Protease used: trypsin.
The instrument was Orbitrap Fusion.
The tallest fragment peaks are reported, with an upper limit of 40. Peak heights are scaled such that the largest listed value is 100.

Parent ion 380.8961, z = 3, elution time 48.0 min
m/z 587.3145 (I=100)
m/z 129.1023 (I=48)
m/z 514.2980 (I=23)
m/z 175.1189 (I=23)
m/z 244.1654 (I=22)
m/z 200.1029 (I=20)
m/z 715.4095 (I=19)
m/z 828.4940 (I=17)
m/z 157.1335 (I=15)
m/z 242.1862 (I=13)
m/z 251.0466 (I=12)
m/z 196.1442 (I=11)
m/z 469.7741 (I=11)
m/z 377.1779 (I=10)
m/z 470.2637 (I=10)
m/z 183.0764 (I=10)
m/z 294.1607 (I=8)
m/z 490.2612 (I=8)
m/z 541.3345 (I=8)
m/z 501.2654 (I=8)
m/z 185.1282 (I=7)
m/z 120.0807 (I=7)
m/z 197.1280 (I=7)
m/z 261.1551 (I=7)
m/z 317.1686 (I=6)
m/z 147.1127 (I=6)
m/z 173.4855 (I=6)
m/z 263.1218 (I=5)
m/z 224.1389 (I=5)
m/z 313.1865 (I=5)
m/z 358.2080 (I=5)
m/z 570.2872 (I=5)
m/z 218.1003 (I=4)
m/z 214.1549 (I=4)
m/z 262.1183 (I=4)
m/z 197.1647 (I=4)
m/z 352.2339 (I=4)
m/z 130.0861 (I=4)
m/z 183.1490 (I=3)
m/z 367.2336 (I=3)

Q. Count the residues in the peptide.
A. Length: 10 residues.

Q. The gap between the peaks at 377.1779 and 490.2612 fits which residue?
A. The gap amounts to 113.0833; the matching residue is leucine or isoleucine (L/I) at residue mass 113.0841.

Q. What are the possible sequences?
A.
- IAQLKPLSDR, very strong, 99%

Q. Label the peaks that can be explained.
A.
175.12: y1
377.18: y3
490.26: y4
587.31: y5
294.16: y5²⁺
715.41: y6
358.21: y6²⁺
828.49: y7
514.30: y9²⁺
185.13: b2
313.19: b3
570.29: y5-NH3
469.77: y8-H2O²⁺
470.26: y8-NH3²⁺
157.13: a2
200.10: int(AQ)
242.19: int(LK)

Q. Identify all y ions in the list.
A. y1, y3, y4, y5, y6, y7 and y9.

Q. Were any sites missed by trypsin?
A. Count: 0.

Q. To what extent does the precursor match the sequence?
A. Theory gives m/z 380.8960; the error is then +0.2 ppm.

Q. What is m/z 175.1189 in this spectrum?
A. m/z 175.1189 is labelled y1, which refers to the last residue (R), charge 1+.